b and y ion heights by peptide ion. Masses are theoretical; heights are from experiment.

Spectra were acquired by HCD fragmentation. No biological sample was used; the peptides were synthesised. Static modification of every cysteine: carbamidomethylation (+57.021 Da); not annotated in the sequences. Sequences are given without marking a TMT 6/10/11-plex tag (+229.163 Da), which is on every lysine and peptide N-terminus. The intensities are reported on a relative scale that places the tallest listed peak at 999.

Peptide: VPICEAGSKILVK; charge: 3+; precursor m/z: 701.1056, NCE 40
329.239	999	b1
376.276	470	y1
426.291	50	b2
475.344	230	y2
529.889	50	y5++
539.375	70	b3
588.428	260	y3
601.915	130	y7++
637.434	180	y8++
699.406	40	b4
700.902	130	b9++
701.955	70	y9++
757.444	60	b10++
781.971	300	y10++
813.986	60	b11++
828.449	60	b5
838.513	100	y11++
887.039	919	y12++
899.486	30	b6
956.507	30	b7
1043.539	30	b8
1058.770	30	y5
1202.824	60	y7
1273.861	60	y8
1402.903	20	y9
1562.934	30	y10

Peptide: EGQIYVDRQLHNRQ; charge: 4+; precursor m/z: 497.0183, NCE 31
277.643	30	y4++
303.178	10	y2
317.846	60	y7+++
359.213	40	b1
389.211	40	y9+++
416.234	130	b2
417.220	100	y3
443.565	180	y10+++
476.265	140	y7++
481.260	50	y11+++
533.779	210	y8++
544.293	789	b3
554.279	60	y4
583.313	749	y9++
595.822	10	b8++
657.377	260	b4
659.851	40	b9++
664.845	999	y10++
716.393	40	b10++
721.387	150	y11++
820.440	20	b5

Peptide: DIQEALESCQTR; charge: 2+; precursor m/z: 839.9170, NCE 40
175.119	310	y1
276.167	80	y2
345.197	999	b1
404.225	60	y3
458.281	260	b2
564.256	60	y4
586.340	300	b3
651.288	280	y5
715.382	460	b4
780.331	70	y6
786.419	440	b5
893.415	60	y7
899.504	140	b6
964.452	170	y8
1028.546	90	b7
1093.494	70	y9
1115.578	30	b8
1221.553	60	y10
1334.637	150	y11

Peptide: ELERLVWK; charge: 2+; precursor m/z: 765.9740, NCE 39
359.213	666	b1
376.276	999	y1
465.808	500	y5++
472.297	333	b2
485.300	83	b6++
562.355	916	y2
586.871	666	y7++
601.339	916	b3
661.423	416	y3
774.508	500	y4
870.525	83	b5
930.609	166	y5
969.593	166	b6
1155.672	166	b7
1172.735	83	y7

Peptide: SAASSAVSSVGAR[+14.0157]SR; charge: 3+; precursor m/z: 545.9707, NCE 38
175.119	20	y1
417.233	20	y8++
459.276	10	b3
546.308	999	b4
560.326	20	y5
624.836	10	y13++
633.341	50	b5
660.355	20	y14++
704.378	110	b6
731.397	20	b14++
746.427	10	y7
803.446	30	b7
833.459	20	y8